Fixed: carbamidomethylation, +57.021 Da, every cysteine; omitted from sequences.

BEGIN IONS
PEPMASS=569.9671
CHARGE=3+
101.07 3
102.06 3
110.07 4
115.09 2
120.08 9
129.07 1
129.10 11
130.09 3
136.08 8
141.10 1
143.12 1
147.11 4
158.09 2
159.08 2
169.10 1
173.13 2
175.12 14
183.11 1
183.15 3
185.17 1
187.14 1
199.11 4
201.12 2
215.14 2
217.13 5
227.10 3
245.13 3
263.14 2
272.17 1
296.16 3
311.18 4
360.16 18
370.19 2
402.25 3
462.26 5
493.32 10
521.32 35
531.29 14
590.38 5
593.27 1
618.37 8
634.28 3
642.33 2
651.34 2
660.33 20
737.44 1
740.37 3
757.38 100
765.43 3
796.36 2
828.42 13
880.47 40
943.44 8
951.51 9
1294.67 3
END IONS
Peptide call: GPRPIPFDAPEEQVR, probability 99%
Monoisotopic mass: 1706.8740 Da; Precursor mass error: +3.2 ppm; Intensity explained: 81%; Backbone bonds with an ion: 10 of 14; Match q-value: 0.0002; From protein: Uncharacterized protein (Tb10.61.2210, Q388F2); Location: 171-185; Precursor neutral mass: 1706.879 Da; Order taken from the database: G1-R3, P4-I5, Q13-V14
Fragment annotation:
175.12  y1
402.25  y3
531.29  y4
660.33  y5
757.38  y6
828.42  y7
943.44  y8
311.18  b3
521.32  b5
618.37  b6
880.47  b8
951.51  b9
158.09  y1-NH3
642.33  y5-H2O
370.19  y6-H2O^2
493.32  a5
590.38  a6
141.10  int(AP-CO)
169.10  int(AP)
199.11  int(PE-CO)
217.13  int(PF-CO)
227.10  int(PE)
245.13  int(PF)
360.16  int(PFD)
101.07  immonium Q
102.06  immonium E
120.08  immonium F

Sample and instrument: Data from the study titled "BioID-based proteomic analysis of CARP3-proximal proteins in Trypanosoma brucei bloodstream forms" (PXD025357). Source species: Trypanosoma brucei. Conditions of this sample: material: cells; time: bloodstream form. Proteolysis: trypsin. Instrument = Q Exactive. Peaks come from MaxQuant's processed lists, in which most multiply charged fragments are given as 1+.